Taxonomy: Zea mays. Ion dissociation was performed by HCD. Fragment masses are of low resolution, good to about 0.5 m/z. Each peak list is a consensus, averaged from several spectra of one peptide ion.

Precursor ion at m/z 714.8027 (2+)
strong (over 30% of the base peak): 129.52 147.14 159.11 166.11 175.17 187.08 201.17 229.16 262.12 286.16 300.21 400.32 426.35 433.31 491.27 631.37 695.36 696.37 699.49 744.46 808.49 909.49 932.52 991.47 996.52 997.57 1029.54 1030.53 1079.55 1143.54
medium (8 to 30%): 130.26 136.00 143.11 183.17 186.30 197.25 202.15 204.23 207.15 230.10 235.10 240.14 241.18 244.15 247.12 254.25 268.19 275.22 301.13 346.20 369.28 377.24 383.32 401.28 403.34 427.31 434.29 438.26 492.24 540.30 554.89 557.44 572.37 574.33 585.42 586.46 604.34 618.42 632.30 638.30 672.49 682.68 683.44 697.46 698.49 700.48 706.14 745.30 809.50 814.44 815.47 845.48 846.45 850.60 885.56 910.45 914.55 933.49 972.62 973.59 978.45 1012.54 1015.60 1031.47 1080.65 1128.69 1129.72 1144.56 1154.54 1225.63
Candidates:
#1 DAVM[Oxidation]STLGM[Oxidation]GGDDK (99%)
Modified residues: oxidation on M4 and oxidation on M9
Formula: C55H93N15O25S2
Theoretical neutral mass: 1427.5908 Da
Matched intensity: 32%
Stretches of unproven order: D1-A2
Fragment ions: y7 (695.36) | y10 (996.52) | b2 (187.08) | b3 (286.16) | y5 (491.27) | y8 (808.49) | a2 (159.11) | y9 (909.49) | y11 (1143.54) | b4 (433.31) | y1 (147.14) | y2 (262.12) | y7 isotope (696.37) | y10 isotope (997.57) | y4 (434.29) | y6 (638.30) | y12-NH3 (1225.63) | y9 isotope (910.45) | y3 (377.24) | b3-H2O (268.19) | p-H2O²⁺ (706.14) | y11 isotope (1144.56) | y8 isotope (809.50) | y11²⁺ (572.37)